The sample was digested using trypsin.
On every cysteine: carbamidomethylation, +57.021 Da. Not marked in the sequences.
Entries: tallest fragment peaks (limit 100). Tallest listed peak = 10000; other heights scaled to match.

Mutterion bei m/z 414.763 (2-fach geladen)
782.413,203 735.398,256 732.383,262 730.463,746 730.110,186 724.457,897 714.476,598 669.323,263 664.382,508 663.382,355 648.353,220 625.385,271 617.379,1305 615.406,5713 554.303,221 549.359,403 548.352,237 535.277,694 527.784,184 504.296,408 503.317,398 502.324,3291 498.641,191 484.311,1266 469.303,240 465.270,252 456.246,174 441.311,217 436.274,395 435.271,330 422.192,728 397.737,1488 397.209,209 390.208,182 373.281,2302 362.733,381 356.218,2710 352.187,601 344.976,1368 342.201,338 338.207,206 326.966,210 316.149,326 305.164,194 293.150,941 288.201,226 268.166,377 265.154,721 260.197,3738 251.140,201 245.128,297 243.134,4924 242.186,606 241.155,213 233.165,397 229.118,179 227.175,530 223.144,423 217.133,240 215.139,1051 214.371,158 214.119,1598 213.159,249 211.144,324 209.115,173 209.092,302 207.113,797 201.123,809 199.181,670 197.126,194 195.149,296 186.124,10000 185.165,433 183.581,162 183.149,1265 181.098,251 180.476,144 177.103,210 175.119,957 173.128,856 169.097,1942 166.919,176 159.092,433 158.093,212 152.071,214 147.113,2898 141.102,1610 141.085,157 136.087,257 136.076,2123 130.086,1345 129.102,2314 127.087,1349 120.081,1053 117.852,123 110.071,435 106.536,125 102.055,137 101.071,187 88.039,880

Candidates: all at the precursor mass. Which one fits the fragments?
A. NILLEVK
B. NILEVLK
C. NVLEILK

Candidate C.

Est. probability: 99%
What each peak is: 102.06 immonium E, 129.10 y_1-H2O, 130.09 y_1-NH3, 147.11 y_1, 186.12 a_2, 214.12 b_2, 242.19 y_2-H2O, 260.20 y_2, 338.21 int. LEI-H2O, 342.20 int. VLE, 356.22 int. LEI, 373.28 y_3, 456.25 b_4, 469.30 int. LEIL, 484.31 y_4-H2O, 502.32 y_4, 615.41 y_5, 714.48 y_6